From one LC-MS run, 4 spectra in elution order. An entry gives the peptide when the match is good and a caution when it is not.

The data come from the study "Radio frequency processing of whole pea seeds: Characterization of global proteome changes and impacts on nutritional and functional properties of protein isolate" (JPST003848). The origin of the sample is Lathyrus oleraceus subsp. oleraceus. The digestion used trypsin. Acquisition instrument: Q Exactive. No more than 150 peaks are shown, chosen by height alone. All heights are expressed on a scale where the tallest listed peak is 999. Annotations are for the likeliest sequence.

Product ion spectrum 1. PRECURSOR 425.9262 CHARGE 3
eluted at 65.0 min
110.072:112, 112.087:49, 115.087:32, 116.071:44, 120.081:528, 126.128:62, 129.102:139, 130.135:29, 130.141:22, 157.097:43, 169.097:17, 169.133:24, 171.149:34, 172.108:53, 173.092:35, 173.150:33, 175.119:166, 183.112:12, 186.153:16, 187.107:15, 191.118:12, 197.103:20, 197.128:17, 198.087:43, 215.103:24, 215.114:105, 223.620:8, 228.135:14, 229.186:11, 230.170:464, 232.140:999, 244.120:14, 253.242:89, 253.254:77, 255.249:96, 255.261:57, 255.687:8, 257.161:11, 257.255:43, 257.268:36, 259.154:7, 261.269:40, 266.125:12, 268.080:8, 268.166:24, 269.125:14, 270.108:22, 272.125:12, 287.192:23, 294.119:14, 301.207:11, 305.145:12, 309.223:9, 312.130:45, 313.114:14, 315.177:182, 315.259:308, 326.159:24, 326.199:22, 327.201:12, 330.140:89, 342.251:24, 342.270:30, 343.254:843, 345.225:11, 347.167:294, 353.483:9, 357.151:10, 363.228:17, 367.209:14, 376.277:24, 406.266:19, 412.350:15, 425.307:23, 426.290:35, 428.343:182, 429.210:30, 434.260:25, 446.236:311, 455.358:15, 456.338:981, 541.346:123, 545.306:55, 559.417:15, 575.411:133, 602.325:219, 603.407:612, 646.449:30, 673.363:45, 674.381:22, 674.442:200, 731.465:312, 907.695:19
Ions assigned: [(175.119, "y(1)"), (232.140, "y(2)"), (347.167, "y(3)"), (446.236, "y(4)"), (223.620, "y(4)^2"), (545.306, "y(5)"), (602.325, "y(6)"), (673.363, "y(7)"), (343.254, "b(1)"), (456.338, "b(2)"), (603.407, "b(3)"), (674.442, "b(4)"), (731.465, "b(5)"), (215.114, "y(2)-17"), (330.140, "y(3)-17"), (429.210, "y(4)-17"), (315.259, "a(1)"), (428.343, "a(2)"), (575.411, "a(3)"), (646.449, "a(4)"), (129.102, "internal GV-28"), (157.097, "internal GV"), (187.107, "internal VD-28"), (215.103, "internal VD"), (228.135, "internal AGV"), (272.125, "internal VDG"), (327.201, "internal AGVV"), (112.087, "Imm-R-17"), (120.081, "Imm-F"), (230.170, "whole tag"), (126.128, "reporter ion"), (130.135, "reporter ion"), (130.141, "reporter ion")]
Best hit: [+229.1629]-LLFAGVVDGR, 50% / [+229.1629]-LIFAGVVDGR, 50%

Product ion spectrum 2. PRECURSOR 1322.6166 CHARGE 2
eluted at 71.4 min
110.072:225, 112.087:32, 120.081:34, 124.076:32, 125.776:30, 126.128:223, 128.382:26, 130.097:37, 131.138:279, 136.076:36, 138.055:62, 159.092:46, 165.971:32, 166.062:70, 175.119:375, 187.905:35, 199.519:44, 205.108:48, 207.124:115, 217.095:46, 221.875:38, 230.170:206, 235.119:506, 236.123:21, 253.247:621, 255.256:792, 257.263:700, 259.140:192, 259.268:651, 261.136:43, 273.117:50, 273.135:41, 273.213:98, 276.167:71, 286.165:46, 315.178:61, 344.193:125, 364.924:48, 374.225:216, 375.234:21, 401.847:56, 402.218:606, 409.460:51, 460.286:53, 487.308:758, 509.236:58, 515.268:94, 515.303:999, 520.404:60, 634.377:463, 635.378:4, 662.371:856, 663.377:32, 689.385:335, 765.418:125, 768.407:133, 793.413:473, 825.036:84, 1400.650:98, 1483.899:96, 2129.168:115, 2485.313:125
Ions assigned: [(175.119, "y(1)"), (276.167, "y(2)"), (375.234, "y(3)"), (402.218, "b(2)"), (515.303, "b(3)"), (662.371, "b(4)"), (793.413, "b(5)"), (259.140, "y(2)-17"), (374.225, "a(2)"), (487.308, "a(3)"), (634.377, "a(4)"), (765.418, "a(5)"), (207.124, "internal PH-28"), (235.119, "internal PH"), (273.117, "internal ANS"), (110.072, "Imm-H"), (112.087, "Imm-R-17"), (120.081, "Imm-F"), (136.076, "Imm-Y"), (159.092, "Imm-W"), (230.170, "whole tag"), (126.128, "reporter ion"), (131.138, "reporter ion"), (236.123, "internal PH+i"), (635.378, "a(4)+i"), (663.377, "b(4)+i")]
Best hit: [+229.1629]-DGIFMPHWNM[+15.9949]NANSVM[+15.9949]YVTR, 75% / [+229.1629]-DGIFM[+15.9949]PHWNM[+15.9949]NANSVMYVTR, 5%

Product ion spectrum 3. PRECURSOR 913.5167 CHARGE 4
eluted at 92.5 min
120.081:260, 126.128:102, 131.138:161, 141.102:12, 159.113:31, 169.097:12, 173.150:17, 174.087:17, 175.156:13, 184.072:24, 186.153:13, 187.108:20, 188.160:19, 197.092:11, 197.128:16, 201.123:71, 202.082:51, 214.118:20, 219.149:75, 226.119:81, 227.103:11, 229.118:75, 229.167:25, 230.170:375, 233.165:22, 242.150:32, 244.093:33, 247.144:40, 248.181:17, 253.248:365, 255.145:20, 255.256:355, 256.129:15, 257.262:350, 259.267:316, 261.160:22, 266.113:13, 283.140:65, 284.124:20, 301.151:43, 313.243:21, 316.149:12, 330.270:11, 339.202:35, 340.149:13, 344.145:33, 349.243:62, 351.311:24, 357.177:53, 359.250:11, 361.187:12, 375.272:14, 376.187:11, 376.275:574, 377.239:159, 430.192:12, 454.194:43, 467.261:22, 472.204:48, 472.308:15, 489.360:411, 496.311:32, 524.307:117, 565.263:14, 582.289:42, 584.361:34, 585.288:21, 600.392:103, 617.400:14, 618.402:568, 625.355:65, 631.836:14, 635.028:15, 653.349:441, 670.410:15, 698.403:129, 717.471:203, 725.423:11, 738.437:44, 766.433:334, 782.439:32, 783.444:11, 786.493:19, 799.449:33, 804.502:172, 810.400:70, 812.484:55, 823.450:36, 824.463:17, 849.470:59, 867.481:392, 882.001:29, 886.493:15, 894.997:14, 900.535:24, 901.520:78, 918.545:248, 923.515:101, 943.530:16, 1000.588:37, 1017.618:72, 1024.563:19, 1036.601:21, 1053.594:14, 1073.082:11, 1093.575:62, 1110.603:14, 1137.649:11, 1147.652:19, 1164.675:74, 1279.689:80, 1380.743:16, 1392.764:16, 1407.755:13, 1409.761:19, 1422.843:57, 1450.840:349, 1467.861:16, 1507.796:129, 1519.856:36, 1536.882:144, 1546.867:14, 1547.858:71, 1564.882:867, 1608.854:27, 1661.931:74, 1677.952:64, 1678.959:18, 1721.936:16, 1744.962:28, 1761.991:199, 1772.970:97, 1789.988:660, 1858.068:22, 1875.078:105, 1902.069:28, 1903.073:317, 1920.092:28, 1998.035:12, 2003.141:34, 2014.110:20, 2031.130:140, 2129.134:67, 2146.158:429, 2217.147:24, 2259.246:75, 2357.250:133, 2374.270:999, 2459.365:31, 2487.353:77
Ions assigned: [(376.275, "y(1)"), (489.360, "y(2)"), (618.402, "y(3)"), (717.471, "y(4)"), (804.502, "y(5)"), (918.545, "y(6)"), (1017.618, "y(7)"), (1164.675, "y(8)"), (377.239, "b(1)"), (524.307, "b(2)"), (653.349, "b(3)"), (766.433, "b(4)"), (867.481, "b(5)"), (1093.575, "b(7)"), (1450.840, "b(8)"), (1564.882, "b(9)"), (1661.931, "b(10)"), (1789.988, "b(11)"), (1903.073, "b(12)"), (2031.130, "b(13)"), (2146.158, "b(14)"), (2259.246, "b(15)"), (2374.270, "b(16)"), (2487.353, "b(17)"), (359.250, "y(1)-17"), (600.392, "y(3)-18"), (786.493, "y(5)-18"), (900.535, "y(6)-18"), (901.520, "y(6)-17"), (1000.588, "y(7)-17"), (1147.652, "y(8)-17"), (849.470, "b(5)-18"), (1546.867, "b(9)-18"), (1547.858, "b(9)-17"), (1772.970, "b(11)-17"), (886.493, "b(11)-18^2"), (943.530, "b(12)-17^2"), (2014.110, "b(13)-17"), (2129.134, "b(14)-17"), (2357.250, "b(16)-17"), (349.243, "a(1)"), (496.311, "a(2)"), (625.355, "a(3)"), (738.437, "a(4)"), (1422.843, "a(8)"), (1536.882, "a(9)"), (1761.991, "a(11)"), (1875.078, "a(12)"), (2003.141, "a(13)"), (2459.365, "a(17)"), (159.113, "internal SV-28"), (169.097, "internal SV-18"), (174.087, "internal NS-28"), (184.072, "internal NS-18"), (187.108, "internal SV"), (201.123, "internal DL-28"), (202.082, "internal NS"), (214.118, "internal VN"), (219.149, "internal FV-28"), (226.119, "internal PQ"), (227.103, "internal PE"), (229.118, "internal DL"), (233.165, "internal IF-28"), (242.150, "internal QL"), (244.093, "internal QD"), (247.144, "internal FV"), (261.160, "internal IF"), (283.140, "internal VNS-18"), (301.151, "internal VNS"), (316.149, "internal SVE"), (339.202, "internal PQL"), (344.145, "internal DLD"), (357.177, "internal LQD"), (361.187, "internal FVN"), (376.187, "internal DIF"), (430.192, "internal NSVE"), (467.261, "internal PQLQ"), (472.204, "internal QDLD"), (472.308, "internal K[+229.1629]N"), (582.289, "internal PQLQD"), (584.361, "internal PEK[+229.1629]"), (698.403, "internal PEK[+229.1629]N"), (923.515, "internal PEK[+229.1629]NPQ"), (120.081, "Imm-F"), (230.170, "whole tag"), (126.128, "reporter ion"), (131.138, "reporter ion")]
Best hit: [+229.1629]-FFEITPEK[+229.1629]NPQLQDLDIFVNSVEIK[+229.1629], 99%

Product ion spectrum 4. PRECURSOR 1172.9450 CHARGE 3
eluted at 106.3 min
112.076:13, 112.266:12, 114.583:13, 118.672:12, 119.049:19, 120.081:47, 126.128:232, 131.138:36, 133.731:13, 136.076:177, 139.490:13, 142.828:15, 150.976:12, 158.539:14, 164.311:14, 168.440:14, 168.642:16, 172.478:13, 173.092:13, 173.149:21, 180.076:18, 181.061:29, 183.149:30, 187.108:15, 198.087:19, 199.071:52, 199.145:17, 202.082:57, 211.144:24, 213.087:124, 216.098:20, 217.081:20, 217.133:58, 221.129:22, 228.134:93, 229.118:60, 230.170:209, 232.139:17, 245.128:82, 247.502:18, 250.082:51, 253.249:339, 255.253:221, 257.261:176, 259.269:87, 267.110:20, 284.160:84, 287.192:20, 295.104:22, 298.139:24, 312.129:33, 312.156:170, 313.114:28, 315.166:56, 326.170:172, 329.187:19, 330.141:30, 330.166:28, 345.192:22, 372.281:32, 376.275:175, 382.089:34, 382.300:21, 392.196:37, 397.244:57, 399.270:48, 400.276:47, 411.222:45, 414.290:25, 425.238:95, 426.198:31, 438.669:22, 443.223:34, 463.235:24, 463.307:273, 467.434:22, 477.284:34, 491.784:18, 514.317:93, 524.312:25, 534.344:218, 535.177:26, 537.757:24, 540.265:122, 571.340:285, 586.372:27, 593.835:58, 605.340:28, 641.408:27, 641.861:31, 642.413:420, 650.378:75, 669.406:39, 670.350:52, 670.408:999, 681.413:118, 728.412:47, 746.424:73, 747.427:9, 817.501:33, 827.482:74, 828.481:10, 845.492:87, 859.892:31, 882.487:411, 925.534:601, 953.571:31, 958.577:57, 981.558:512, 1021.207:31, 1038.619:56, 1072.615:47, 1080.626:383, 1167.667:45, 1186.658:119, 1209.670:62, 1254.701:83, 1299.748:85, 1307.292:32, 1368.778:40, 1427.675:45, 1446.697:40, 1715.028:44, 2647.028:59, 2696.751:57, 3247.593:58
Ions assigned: [(376.275, "y(1)"), (463.307, "y(2)"), (534.344, "y(3)"), (681.413, "y(4)"), (925.534, "y(6)"), (1038.619, "y(7)"), (1167.667, "y(8)"), (1254.701, "y(9)"), (287.192, "b(1)"), (514.317, "b(3)"), (571.340, "b(4)"), (670.408, "b(5)"), (882.487, "b(7)"), (981.558, "b(8)"), (1080.626, "b(9)"), (1209.670, "b(10)"), (1427.675, "b(12)-18"), (372.281, "a(2)"), (642.413, "a(5)"), (183.149, "internal LP-28"), (198.087, "internal QS-18"), (199.071, "internal SE-18"), (199.145, "internal VV"), (202.082, "internal SN"), (211.144, "internal LP"), (213.087, "internal PD"), (216.098, "internal QS"), (217.081, "internal SE"), (217.133, "internal PF-28"), (228.134, "internal LN"), (229.118, "internal VE"), (245.128, "internal PF"), (312.129, "internal QSN-18"), (312.156, "internal VPD"), (315.166, "internal VQS"), (330.141, "internal QSN"), (330.166, "internal ISE"), (392.196, "internal PFF"), (411.222, "internal VPDV"), (443.223, "internal QSNI"), (463.235, "internal PFFA"), (540.265, "internal PDVVE"), (120.081, "Imm-F"), (136.076, "Imm-Y"), (230.170, "whole tag"), (126.128, "reporter ion"), (131.138, "reporter ion")]
Best hit: [+229.1629]-GLNGVPDVVEC[+45.9877]SYVQSNIISELPFFASK[+229.1629], 90%